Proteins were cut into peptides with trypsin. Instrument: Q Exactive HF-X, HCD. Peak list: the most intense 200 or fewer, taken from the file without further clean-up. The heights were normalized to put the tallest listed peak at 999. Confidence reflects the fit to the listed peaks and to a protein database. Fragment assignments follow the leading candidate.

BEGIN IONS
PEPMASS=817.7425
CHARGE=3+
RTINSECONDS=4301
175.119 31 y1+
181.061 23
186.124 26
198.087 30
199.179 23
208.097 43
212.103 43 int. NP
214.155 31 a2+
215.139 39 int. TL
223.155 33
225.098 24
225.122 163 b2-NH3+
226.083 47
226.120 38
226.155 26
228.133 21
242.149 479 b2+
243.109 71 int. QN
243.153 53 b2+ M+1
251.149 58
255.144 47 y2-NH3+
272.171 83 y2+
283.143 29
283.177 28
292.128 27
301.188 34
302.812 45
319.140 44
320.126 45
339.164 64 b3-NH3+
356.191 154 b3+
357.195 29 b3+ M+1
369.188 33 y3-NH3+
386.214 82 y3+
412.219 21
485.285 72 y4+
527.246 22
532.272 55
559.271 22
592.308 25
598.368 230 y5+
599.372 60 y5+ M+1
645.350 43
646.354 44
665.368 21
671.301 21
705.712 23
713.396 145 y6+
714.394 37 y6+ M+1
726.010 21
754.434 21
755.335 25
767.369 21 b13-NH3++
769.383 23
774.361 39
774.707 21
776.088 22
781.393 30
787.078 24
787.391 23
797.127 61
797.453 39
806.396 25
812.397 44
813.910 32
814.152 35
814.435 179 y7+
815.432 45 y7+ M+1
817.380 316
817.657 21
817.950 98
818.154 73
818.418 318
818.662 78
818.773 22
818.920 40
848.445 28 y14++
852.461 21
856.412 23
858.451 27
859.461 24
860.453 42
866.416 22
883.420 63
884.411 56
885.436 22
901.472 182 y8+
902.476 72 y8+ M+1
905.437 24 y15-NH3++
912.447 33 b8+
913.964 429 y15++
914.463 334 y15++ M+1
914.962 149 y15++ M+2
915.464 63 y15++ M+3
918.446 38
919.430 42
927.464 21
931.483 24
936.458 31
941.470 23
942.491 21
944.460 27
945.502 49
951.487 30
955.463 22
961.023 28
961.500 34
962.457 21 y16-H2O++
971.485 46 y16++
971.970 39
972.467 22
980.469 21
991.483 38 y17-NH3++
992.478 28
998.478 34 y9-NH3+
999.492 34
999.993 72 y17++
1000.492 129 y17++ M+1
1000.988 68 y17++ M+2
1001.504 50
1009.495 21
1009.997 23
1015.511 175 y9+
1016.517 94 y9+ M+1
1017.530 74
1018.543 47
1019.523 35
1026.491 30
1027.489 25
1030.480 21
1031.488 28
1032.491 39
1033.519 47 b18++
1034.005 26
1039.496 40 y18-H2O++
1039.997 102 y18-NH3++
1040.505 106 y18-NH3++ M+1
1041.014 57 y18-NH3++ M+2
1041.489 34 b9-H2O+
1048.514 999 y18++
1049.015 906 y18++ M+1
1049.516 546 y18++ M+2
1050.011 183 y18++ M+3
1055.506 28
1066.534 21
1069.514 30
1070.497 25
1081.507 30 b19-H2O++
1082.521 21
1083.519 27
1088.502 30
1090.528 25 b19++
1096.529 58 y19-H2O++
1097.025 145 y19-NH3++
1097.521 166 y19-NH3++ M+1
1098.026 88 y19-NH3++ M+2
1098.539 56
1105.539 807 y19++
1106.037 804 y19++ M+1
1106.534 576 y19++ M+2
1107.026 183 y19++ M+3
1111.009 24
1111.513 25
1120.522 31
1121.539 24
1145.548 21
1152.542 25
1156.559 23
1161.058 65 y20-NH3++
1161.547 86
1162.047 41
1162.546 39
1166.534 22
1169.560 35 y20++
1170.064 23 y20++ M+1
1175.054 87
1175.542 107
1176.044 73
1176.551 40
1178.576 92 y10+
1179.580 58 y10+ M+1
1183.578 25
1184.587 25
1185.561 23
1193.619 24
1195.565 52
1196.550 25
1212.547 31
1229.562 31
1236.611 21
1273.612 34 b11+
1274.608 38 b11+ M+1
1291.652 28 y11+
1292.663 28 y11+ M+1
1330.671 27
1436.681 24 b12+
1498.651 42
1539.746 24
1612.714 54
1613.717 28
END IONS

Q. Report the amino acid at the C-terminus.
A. Arginine, symbol R.

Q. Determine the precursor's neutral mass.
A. By the relation M = (m/z − 1.00728) × 3, M is 2450.206 Da.

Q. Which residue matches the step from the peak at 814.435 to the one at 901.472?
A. Subtraction gives 87.037, which matches the residue mass of serine (S) (87.032).

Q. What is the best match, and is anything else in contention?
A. LQNPGDMRFTLYNSTDLVNPR
Match probability: 0.99
Other possibilities: nothing close

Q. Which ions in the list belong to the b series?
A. b2, b3, b8, b11, b12, b18 and b19.

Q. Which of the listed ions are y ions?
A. y1, y2, y3, y4, y5, y6, y7, y8, y9, y10, y11, y14, y15, y16, y17, y18, y19 and y20.

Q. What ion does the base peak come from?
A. The signal at m/z 1048.514 corresponds to y18++, namely the last 18 residues (PGDMRFTLYNSTDLVNPR), charge 2+.

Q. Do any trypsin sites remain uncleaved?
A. The number of missed sites is 1: after R8.